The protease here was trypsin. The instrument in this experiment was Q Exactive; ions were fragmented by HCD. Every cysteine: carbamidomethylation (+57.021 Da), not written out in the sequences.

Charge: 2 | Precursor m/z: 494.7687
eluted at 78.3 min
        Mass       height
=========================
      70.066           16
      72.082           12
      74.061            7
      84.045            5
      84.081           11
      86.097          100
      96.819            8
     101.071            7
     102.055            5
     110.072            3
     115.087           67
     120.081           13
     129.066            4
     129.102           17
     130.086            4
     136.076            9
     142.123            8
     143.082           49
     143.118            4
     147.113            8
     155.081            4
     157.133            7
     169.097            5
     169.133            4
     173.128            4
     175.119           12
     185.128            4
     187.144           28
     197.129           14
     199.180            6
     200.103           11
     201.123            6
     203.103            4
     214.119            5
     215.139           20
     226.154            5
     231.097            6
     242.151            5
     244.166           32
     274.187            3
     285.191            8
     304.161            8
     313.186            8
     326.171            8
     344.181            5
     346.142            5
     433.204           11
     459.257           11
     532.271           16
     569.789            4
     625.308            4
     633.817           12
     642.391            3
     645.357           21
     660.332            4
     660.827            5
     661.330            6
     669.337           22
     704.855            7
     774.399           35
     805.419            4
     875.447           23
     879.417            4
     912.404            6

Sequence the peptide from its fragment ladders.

The neutral mass is 987.523 Da for the 2+ precursor at m/z 494.7687.

y-ion series, C-terminus onward, starting at 19.018 (water plus a proton):
y1 175.119: +156.101 = R
y2 304.161: +129.042 = E
y3 433.204: +129.043 = E
y4 532.271: +99.067 = V
y5 645.357: +113.086 = L/I
y6 774.399: +129.042 = E
y7 875.447: +101.048 = T
Last y -> MH+ (whole peptide): 113.08 = L/I

From a start of one proton (1.007), the b ions read from the N-terminal end:
b2 215.139: +214.132 = possibly L/I + T
b3 344.181: +129.042 = E

This spectrum was matched to ITELVEER, which has a computed mass of 987.524 Da. The steps do not tell L from I, so the letters chosen there are not shown by the ladders.

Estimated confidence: 99%
Peak labels:
  72.08 imm. V
  74.06 imm. T
  84.05 imm. E-18
  86.10 imm. L/I
  102.06 imm. E
  175.12 y1
  187.14 a2
  197.13 b2-18
  215.14 b2
  304.16 y2
  326.17 b3-18
  344.18 b3
  433.20 y3
  532.27 y4
  645.36 y5
  774.40 y6
  875.45 y7